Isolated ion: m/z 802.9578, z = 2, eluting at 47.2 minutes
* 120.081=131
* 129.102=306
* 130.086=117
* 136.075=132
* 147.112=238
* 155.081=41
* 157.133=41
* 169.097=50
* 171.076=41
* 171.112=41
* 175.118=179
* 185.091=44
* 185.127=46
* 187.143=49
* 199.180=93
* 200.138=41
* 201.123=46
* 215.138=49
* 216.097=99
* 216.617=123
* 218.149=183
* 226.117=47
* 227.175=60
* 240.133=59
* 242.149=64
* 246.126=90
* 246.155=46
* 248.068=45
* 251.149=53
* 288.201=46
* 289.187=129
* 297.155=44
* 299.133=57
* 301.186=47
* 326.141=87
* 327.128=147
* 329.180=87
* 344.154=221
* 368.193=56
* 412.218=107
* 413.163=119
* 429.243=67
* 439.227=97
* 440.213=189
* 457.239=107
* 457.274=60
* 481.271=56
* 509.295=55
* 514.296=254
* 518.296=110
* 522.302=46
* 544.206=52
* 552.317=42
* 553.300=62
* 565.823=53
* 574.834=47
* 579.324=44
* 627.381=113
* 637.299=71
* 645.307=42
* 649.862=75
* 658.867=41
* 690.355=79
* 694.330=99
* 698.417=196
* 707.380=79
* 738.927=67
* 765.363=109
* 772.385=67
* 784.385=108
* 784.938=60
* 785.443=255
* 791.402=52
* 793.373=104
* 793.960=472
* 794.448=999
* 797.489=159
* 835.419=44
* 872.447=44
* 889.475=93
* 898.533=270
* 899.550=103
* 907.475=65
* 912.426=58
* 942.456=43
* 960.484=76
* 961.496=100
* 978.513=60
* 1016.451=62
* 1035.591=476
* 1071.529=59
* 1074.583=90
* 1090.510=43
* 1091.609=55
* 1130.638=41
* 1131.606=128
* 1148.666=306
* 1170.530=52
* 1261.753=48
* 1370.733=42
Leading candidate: QSGAIIHTVALGPAAAK
Probability: 99%
Calculated monoisotopic mass: 1603.9046 Da
Error: -2.2 ppm
Intensity explained: 63%
Source protein: Calcium-activated chloride channel regulator 1 (Clca1, Q9D7Z6)
Taxon: Mus musculus
Interpreted peaks: [(129.102, "y1-H2O"), (130.086, "y1-NH3"), (147.112, "y1"), (155.081, "int. GP"), (157.133, "int. AI-CO"), (169.097, "int. PA"), (171.112, "int. VA"), (185.127, "int. AI"), (199.180, "int. II-CO"), (200.138, "y2-H2O"), (201.123, "y2-NH3"), (216.097, "b2"), (218.149, "y2"), (226.117, "int. GPA"), (227.175, "int. II"), (240.133, "int. PAA"), (242.149, "int. GAI"), (251.149, "int. IH"), (289.187, "y3"), (297.155, "int. GPAA"), (326.141, "b4-H2O"), (327.128, "b4-NH3"), (329.180, "int. SGAI"), (344.154, "b4"), (429.243, "a5"), (439.227, "b5-H2O"), (440.213, "b5-NH3"), (457.239, "b5"), (457.274, "y5"), (509.295, "y11-H2O++"), (514.296, "y6"), (518.296, "y11++"), (552.317, "b6-H2O"), (553.300, "b6-NH3"), (565.823, "b12-H2O++"), (627.381, "y7"), (649.862, "b14-H2O++"), (658.867, "b14++"), (690.355, "b7-NH3"), (698.417, "y8"), (707.380, "b7"), (738.927, "y16++"), (791.402, "b8-NH3"), (794.448, "precursor-NH3++"), (797.489, "y9"), (898.533, "y10"), (1035.591, "y11"), (1074.583, "b11-NH3"), (1091.609, "b11"), (1130.638, "b12-H2O"), (1131.606, "b12-NH3"), (1148.666, "y12"), (1261.753, "y13"), (1370.733, "b15-NH3")]

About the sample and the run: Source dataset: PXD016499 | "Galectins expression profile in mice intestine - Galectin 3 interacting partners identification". This sample is of Mus musculus origin. Sample conditions: strain: C57BL/6; material: jejunum enterocytes. Protein cleavage by trypsin. MS2 fragmentation method: HCD.